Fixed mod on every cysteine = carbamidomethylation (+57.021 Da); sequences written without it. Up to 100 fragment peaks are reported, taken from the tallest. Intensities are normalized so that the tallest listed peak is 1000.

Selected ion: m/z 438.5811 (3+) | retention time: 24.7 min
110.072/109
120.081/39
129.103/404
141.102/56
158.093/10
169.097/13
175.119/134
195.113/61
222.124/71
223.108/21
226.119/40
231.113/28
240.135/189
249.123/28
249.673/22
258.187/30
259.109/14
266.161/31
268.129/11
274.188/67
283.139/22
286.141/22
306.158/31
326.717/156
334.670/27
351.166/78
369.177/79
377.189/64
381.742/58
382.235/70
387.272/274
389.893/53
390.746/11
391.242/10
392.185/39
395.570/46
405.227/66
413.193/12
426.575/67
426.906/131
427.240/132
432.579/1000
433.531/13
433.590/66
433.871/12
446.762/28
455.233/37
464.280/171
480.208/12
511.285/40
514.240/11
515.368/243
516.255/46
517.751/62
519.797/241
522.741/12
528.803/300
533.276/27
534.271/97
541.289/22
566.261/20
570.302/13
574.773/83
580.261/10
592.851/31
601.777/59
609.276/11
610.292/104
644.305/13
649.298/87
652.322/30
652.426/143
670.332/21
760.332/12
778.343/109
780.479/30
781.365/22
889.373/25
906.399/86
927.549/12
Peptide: EKEFQHKLVR
Chance of being right: 0.99
Other candidates: n/a
Calculated mass: 1312.7252 Da
Bond coverage: 9 of 9
Order taken from the database: none
Fragment annotation: 110.072 immonium H, 120.081 immonium F, 158.093 y1-NH3, 175.119 y1, 240.135 b2-H2O, 249.673 y4-NH3++, 258.187 y4++, 266.161 HK internal, 274.188 y2, 326.717 y5++, 369.177 b3-H2O, 382.235 y6-NH3++, 387.272 y3, 390.746 y6++, 395.570 y9+++, 413.193 FQH internal, 432.579 p-H2O+++, 455.233 b7-H2O++, 464.280 y7++, 515.368 y4, 519.797 y8-H2O++, 528.803 y8++, 533.276 KEFQ internal, 541.289 FQHK internal, 592.851 y9++, 644.305 b5-H2O, 652.426 y5, 780.479 y6, 781.365 b6-H2O, 927.549 y7

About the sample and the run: The sample analysed here came from Homo sapiens. Protein digestion was performed with trypsin. Note that fragmentation was by HCD.